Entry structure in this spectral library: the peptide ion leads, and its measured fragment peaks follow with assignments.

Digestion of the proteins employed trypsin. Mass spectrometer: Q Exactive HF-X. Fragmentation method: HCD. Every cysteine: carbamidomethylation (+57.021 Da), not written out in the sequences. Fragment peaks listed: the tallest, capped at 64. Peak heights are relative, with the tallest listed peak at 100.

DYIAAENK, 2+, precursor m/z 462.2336
120.083 [18], 129.104 [12] (y1-H2O), 130.089 [3] (y1-NH3)
136.064 [2], 136.077 [12] (Imm-Y), 143.083 [3] (int. AA)
147.115 [5] (y1), 157.136 [3] (int. IA-CO), 175.121 [4]
183.116 [8], 185.131 [4] (int. IA), 191.084 [3]
199.111 [3], 201.089 [2] (int. AE), 206.084 [2]
212.106 [2], 226.121 [4], 227.106 [6]
233.096 [4], 240.101 [2], 243.148 [2] (y2-H2O)
244.096 [2] (int. EN), 244.133 [5] (y2-NH3), 249.127 [11]
249.162 [2], 251.106 [100] (a2), 256.169 [2] (int. IAA)
260.147 [2], 261.090 [2] (b2-H2O), 261.159 [19] (y2)
272.129 [3] (int. AAE), 277.122 [4], 279.101 [32] (b2)
293.175 [3], 300.943 [3], 303.218 [2]
315.135 [2] (int. AEN), 337.155 [2], 339.212 [3]
346.180 [2], 348.219 [2], 355.165 [2]
357.223 [49], 372.194 [6] (y3-H2O), 373.180 [2] (y3-NH3)
386.173 [2] (int. AAEN), 387.156 [2], 390.203 [6] (y3)
392.188 [4] (b3), 416.302 [2], 416.714 [2]
445.227 [2], 459.275 [4], 487.342 [9]
532.280 [51] (y5), 585.346 [4], 616.387 [8]
628.335 [2] (y6-NH3), 645.362 [37] (y6), 646.349 [20]
647.343 [4], 713.443 [6], 757.371 [2]
775.384 [4]
Confidence: firm, 99%